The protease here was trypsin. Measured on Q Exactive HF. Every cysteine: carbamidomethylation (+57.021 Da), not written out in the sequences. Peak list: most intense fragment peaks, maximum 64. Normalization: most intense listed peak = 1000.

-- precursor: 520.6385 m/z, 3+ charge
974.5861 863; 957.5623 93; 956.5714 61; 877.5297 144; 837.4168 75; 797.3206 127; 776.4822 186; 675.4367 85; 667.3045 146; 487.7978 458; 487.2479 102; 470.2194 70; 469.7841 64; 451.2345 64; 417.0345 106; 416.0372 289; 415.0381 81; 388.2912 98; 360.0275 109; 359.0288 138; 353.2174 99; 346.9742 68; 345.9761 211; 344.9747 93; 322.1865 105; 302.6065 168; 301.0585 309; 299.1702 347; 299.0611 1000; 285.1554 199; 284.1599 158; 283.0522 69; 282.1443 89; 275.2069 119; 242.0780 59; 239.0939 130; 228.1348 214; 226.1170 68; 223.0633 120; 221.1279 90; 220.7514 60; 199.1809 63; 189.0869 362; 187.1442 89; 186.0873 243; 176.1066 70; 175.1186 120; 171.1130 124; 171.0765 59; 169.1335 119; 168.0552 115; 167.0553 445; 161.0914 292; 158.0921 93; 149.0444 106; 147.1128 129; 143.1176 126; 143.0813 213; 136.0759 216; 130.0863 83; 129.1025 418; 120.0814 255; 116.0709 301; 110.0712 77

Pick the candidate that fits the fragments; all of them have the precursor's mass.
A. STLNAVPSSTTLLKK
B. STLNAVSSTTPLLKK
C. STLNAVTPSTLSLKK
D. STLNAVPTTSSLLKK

D
Number of matched b and y ions: 8 for A, 7 for B, 8 for C and 10 for D.

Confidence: 0.99
Assigned peaks: 129.1025: y1-18, 130.0863: y1-17, 147.1128: y1, 161.0914: a2, 171.0765: b2-18, 189.0869: b2, 275.2069: y2, 284.1599: b3-18, 285.1554: NAV internal, 299.1702: LNA internal, 388.2912: y3, 470.2194: b5-17, 487.2479: b5, 487.7978: y9(2+), 675.4367: y6, 776.4822: y7, 877.5297: y8, 956.5714: y9-18, 957.5623: y9-17, 974.5861: y9